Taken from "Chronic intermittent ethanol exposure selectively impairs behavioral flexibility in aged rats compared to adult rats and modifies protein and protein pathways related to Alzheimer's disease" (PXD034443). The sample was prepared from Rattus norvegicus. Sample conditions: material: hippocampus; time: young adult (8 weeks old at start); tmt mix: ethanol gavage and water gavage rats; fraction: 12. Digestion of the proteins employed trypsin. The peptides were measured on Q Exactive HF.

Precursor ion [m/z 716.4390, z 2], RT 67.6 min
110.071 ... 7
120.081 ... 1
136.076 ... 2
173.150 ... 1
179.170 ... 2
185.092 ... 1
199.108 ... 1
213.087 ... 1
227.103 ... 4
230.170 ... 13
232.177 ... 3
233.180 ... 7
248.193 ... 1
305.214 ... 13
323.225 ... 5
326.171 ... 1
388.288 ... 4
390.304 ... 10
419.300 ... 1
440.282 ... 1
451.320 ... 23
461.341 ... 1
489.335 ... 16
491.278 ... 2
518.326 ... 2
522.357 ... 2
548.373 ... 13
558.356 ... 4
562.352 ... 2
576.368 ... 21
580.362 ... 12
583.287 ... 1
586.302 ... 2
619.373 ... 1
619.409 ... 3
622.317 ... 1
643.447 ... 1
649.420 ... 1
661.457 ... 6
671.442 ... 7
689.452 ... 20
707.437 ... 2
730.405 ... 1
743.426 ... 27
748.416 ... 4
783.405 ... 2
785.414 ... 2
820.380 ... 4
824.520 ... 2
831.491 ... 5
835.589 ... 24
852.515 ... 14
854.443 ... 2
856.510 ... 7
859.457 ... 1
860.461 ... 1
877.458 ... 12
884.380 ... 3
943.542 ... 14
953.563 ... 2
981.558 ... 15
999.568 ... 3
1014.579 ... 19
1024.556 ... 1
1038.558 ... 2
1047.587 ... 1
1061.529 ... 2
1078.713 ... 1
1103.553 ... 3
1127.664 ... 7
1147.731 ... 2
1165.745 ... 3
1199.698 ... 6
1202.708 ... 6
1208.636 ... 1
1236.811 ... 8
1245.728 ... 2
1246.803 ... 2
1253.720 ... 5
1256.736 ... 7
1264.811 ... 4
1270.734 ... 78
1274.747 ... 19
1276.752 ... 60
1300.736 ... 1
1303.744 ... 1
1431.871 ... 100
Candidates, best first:
* (+304.21)-LASIYEK(+304.21) | uncertain
* (+304.21)-LASLYEK(+304.21) | uncertain
Mass alone cannot separate the I and L versions.
Peak assignments (top candidate): 136.076: imm Y; 305.214: intact tag; 390.304: a1; 451.320: y1; 461.341: a2; 489.335: b2; 548.373: a3; 558.356: b3-H2O; 562.352: y2-H2O; 576.368: b3; 580.362: y2; 661.457: a4; 671.442: b4-H2O; 689.452: b4; 707.437: precursor-H2O++; 743.426: y3; 824.520: a5; 852.515: b5; 856.510: y4; 943.542: y5; 953.563: a6; 981.558: b6; 1014.579: y6; 1431.871: precursor